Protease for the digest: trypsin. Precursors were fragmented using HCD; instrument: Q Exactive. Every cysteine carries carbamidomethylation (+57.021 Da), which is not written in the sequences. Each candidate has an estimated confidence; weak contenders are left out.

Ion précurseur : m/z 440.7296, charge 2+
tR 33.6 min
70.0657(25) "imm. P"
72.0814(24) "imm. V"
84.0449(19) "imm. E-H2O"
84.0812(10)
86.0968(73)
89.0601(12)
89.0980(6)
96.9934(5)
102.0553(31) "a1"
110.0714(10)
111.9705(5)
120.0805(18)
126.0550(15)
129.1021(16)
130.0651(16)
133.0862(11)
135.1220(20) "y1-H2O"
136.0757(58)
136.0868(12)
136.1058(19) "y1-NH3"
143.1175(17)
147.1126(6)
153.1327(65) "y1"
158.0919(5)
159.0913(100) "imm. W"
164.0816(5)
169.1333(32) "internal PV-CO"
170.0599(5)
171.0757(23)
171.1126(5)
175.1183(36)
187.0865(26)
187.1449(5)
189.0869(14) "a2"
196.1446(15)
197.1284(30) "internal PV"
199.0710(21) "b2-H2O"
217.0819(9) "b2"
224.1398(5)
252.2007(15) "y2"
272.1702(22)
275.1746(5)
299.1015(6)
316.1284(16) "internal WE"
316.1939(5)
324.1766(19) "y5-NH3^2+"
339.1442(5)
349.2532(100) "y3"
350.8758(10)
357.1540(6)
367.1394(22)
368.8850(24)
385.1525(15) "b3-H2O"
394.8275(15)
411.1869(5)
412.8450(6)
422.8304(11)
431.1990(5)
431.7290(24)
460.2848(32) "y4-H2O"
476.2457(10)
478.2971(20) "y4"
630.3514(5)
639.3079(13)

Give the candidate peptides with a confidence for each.
ESWEPVK[Label:13C(6)], confident, 99%

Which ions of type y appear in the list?
y1, y2, y3 and y4.

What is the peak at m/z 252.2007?
m/z 252.2007 is assigned as y2, that is, the last 2 residues (VK), charge 1+.

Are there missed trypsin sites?
No site was missed.

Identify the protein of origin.
Calcium-dependent secretion activator 1 (Cadps, Q80TJ1), residues 1005 to 1011.